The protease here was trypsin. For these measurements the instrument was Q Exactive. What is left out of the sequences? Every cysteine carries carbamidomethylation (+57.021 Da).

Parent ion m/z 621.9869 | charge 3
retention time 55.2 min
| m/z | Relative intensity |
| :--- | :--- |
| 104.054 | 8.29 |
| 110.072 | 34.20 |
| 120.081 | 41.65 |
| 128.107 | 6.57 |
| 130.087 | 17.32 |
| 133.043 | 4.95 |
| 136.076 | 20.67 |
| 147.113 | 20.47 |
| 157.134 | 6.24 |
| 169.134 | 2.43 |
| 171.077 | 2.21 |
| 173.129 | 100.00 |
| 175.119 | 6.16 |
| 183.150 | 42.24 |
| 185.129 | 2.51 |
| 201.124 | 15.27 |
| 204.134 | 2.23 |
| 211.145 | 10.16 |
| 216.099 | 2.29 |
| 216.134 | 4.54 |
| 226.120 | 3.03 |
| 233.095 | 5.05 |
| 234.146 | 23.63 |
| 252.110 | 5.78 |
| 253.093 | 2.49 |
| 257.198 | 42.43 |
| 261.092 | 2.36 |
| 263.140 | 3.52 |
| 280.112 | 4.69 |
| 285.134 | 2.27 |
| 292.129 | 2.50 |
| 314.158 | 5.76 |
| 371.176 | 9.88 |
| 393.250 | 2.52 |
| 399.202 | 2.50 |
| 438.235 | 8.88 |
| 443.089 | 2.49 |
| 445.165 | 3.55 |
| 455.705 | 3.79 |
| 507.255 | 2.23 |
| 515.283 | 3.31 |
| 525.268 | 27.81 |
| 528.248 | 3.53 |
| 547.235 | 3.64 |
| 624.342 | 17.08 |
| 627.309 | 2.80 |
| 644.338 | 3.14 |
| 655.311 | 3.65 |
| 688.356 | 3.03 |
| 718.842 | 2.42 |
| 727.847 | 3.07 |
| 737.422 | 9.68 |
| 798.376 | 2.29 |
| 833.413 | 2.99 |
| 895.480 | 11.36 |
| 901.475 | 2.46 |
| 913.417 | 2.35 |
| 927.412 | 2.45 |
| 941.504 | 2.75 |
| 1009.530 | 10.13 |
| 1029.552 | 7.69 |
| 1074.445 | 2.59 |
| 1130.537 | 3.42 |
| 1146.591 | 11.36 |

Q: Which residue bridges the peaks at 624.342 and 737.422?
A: The residue matching the gap of 113.080 is leucine or isoleucine (L/I), residue mass 113.084.

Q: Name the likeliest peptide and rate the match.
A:
1) SLPICFHNGTIVSGFSK [99%]

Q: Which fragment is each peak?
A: 173.129 (a2) | 183.150 (int LP-CO) | 120.081 (immonium F) | 110.072 (immonium H) | 525.268 (y5) | 234.146 (y2) | 147.113 (y1) | 130.087 (y1-NH3) | 624.342 (y6) | 201.124 (b2) | 1146.591 (y11) | 211.145 (int LP) | 1009.530 (y10) | 371.176 (int PIC) | 737.422 (y7) | 438.235 (y4) | 252.110 (int HN) | 133.043 (immonium C(cam)) | 216.134 (y2-H2O) | 445.165 (int CFH) | 263.140 (y5^2) | 393.250 (b4-H2O) | 292.129 (int SGF) | 718.842 (y13-NH3^2) | 285.134 (int FH) | 507.255 (y5-H2O)

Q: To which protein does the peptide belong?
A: N-acetylglucosamine-6-phosphate deacetylase (nagA, A0A0B7H168, Treponema phagedenis), residues 2 to 18.

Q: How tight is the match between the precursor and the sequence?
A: Compared with the calculated m/z (621.9856), the error amounts to +2.1 ppm.